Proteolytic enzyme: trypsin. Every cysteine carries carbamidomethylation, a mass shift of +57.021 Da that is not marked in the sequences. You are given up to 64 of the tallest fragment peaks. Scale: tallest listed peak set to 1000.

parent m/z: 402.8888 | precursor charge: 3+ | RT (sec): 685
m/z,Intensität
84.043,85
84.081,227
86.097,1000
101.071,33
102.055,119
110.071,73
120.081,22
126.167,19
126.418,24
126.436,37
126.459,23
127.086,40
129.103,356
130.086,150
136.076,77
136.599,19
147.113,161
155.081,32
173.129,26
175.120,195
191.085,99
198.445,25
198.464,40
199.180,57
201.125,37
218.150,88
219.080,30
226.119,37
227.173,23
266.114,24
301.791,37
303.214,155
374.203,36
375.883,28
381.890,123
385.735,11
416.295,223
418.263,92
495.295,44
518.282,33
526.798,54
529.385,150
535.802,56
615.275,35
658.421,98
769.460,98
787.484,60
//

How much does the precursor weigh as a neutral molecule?
Using (m/z − 1.00728) × 3, the mass is 1205.645 Da.

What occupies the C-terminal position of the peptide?
R, that is, arginine.

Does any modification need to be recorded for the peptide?
Yes. Modification entry: oxidation on M1.

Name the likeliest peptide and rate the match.
M[Oxidation]ATTQELIKR (99%)

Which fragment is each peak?
- imm E-H2O, 84.04
- imm K-NH3, 84.08
- imm L/I, 86.10
- imm Q, 101.07
- imm E, 102.06
- b2-CH4SO, 155.08
- y1, 175.12
- a2, 191.09
- b2, 219.08
- y2, 303.21
- y3, 416.30
- y4, 529.39
- y5, 658.42
- y6-NH3, 769.46

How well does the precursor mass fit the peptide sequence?
Calc. m/z 402.8885, error +0.6 ppm.

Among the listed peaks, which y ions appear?
y1, y2, y3, y4 and y5.

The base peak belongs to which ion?
That peak, m/z 86.097, is imm L/I: the immonium ion of leucine or isoleucine.

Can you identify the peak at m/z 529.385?
Identity of m/z 529.385: y4 - the last 4 residues (LIKR), charge 1+.